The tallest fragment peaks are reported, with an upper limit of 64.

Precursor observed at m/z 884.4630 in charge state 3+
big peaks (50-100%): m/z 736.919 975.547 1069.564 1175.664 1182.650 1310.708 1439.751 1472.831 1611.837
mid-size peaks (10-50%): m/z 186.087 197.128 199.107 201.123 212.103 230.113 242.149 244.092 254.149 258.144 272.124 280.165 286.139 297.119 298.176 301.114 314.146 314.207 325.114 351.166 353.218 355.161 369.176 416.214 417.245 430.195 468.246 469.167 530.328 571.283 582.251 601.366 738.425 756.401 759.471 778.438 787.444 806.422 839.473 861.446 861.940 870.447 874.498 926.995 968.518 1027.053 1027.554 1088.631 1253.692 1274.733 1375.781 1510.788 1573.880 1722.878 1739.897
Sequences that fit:
1) NAQDGISLIQTAEGALTETHAILQ(+0.98)R	confident
Backbone bonds with an ion: 18 of 24; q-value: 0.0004; Precursor neutral mass: 2650.367 Da
Fragment ions: 186.087: b2+; 201.123: internal IS; 212.103: internal QT-H2O; 230.113: internal QT; 242.149: internal IQ; 244.092: internal QD; 258.144: internal GIS; 286.139: internal DGI; 297.119: b3-NH3+; 301.114: internal QDG; 314.146: b3+; 314.207: internal ISL; 417.245: y3+; 430.195: internal QTAE; 469.167: b5-NH3+; 530.328: y4+; 582.251: b6-NH3+; 601.366: y5+; 738.425: y6+; 806.422: y15++; 839.473: y7+; 861.446: y16-H2O++; 861.940: y16-NH3++; 870.447: y16++; 926.995: y17++; 968.518: y8+; 1027.053: y19++; 1027.554: y19++ iso1; 1069.564: y9+; 1182.650: y10+; 1253.692: y11+; 1310.708: y12+; 1439.751: y13+; 1510.788: y14+; 1611.837: y15+; 1722.878: y16-NH3+; 1739.897: y16+

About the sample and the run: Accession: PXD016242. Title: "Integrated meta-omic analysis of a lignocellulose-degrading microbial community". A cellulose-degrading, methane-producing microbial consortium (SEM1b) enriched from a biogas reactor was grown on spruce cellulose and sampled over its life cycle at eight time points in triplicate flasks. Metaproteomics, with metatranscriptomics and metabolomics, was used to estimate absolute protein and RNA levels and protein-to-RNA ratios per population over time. Recorded for this sample: organism: SEM1b microbial consortium (Ruminiclostridium thermocellum, Coprothermobacter proteolyticus, Methanothermobacter thermautotrophicus and others); material: cells from culture; medium: spruce cellulose medium; time: 13 h. The protease used was trypsin. Mass spectrometer Q Exactive, fragmentation HCD.